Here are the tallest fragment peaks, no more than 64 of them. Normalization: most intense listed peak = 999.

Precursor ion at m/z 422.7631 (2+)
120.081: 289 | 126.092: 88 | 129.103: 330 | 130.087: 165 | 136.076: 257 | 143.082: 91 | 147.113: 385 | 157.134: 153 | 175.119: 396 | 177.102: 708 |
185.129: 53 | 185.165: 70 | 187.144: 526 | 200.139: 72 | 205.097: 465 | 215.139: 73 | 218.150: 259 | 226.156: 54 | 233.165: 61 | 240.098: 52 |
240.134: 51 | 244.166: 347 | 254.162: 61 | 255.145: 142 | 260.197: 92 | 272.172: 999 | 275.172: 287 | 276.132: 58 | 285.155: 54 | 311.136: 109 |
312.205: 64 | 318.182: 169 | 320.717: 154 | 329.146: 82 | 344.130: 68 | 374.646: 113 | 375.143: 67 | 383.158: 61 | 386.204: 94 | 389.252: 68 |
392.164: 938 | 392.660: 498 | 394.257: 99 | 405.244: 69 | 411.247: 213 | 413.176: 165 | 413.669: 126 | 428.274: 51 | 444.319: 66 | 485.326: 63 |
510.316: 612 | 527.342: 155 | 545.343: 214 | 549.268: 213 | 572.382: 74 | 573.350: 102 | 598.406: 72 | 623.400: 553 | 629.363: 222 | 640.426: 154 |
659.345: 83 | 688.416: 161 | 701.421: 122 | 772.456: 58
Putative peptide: GFLVRPR
ID confidence: almost certain, 99%
Other possibilities: none found
Monoisotopic mass: 843.5079 Da; Explained intensity: 41%; Backbone bonds with an ion: 5 of 6; Order not fixed by the main ion series: G1-F2
Interpreted peaks:
y1 +R 175.119
y2 +P 272.172
y3 +R 428.274
y4 +V 527.342
y5 +L 640.426
y5^2 320.717
b2 +GF 205.097
b3 +L 318.182
b5 +VR 573.350
y2-H2O 254.162
y2-NH3 255.145
y3-NH3 411.247
y4-NH3 510.316
y5-NH3 623.400
y5-NH3^2 312.205
a2 177.102
immonium F 120.081

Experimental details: The biological source of the sample is Moorella thermoacetica ATCC 39073. The sample: strain: ATCC 39073. Enzyme: trypsin. For these measurements the instrument was Orbitrap Fusion Lumos and fragmentation was done by HCD.